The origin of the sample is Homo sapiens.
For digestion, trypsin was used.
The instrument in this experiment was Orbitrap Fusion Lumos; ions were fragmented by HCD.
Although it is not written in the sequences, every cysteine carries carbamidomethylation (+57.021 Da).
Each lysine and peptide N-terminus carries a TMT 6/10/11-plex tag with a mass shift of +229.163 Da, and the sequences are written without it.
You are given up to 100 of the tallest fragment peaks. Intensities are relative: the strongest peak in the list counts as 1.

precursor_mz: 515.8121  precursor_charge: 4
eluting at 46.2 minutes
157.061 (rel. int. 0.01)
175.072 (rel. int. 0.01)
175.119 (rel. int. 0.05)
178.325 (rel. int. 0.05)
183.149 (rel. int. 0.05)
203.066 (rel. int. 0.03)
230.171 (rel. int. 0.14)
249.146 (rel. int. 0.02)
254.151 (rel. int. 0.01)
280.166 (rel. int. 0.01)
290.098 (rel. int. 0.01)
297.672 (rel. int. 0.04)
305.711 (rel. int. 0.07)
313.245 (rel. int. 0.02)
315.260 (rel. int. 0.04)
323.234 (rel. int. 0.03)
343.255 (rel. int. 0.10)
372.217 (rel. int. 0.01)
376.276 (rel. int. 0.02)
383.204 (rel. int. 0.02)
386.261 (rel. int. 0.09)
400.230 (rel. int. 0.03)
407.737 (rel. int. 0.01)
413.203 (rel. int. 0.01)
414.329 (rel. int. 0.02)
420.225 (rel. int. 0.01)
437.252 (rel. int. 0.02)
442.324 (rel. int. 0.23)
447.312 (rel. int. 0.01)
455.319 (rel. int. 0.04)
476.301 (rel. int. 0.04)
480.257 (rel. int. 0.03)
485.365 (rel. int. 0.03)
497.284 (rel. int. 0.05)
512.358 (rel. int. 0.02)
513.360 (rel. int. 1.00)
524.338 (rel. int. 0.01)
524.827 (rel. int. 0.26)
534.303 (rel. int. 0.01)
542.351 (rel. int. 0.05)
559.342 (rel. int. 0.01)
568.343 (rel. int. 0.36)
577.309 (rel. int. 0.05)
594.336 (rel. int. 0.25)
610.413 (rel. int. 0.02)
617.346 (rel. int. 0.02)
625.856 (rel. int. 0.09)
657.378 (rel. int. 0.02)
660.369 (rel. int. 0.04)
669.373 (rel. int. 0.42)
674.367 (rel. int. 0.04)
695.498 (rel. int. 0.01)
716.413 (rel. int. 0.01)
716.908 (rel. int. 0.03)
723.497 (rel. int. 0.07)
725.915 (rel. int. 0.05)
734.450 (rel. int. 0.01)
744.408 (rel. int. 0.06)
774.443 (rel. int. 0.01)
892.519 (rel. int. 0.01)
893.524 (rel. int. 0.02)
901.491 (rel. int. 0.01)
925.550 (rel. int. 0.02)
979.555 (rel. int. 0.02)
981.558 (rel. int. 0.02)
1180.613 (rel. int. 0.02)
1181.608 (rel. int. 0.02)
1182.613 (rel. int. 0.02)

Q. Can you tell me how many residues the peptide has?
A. 15 residues in total.

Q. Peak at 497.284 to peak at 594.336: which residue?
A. A difference of 97.052 is observed; it matches proline (P), residue mass 97.053.

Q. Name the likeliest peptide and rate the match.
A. {"IVAPISDSPKPPPQR": "99%"}

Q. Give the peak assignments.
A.
175.07	int. SD-CO
175.12	y1
203.07	int. SD
230.17	cleaved tag
249.15	y4(2+)
290.10	int. SDS
297.67	y5(2+)
315.26	a1
343.26	b1
383.20	y3-NH3
400.23	y3
413.20	int. PISD
414.33	a2
420.23	int. PPPQ
442.32	b2
455.32	int. PK
476.30	y6(2+)
480.26	y4-NH3
485.37	a3
497.28	y4
513.36	b3
524.34	int. SPK-H2O
524.83	y7(2+)
542.35	int. SPK
559.34	y8-H2O(2+)
568.34	y8(2+)
577.31	y5-NH3
594.34	y5
610.41	b4
617.35	y9-NH3(2+)
625.86	y9(2+)
657.38	int. DSPK
660.37	y10-H2O(2+)
669.37	y10(2+)
695.50	a5
716.91	y11-H2O(2+)
723.50	b5
725.92	y11(2+)
774.44	y12(2+)
925.55	b7

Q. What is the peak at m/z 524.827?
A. The ion y7(2+) accounts for m/z 524.827: the last 7 residues (PKPPPQR), charge 2+.

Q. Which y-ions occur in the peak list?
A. y1, y3, y4, y5, y6, y7, y8, y9, y10, y11 and y12.

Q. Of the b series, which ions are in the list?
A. b1, b2, b3, b4, b5 and b7.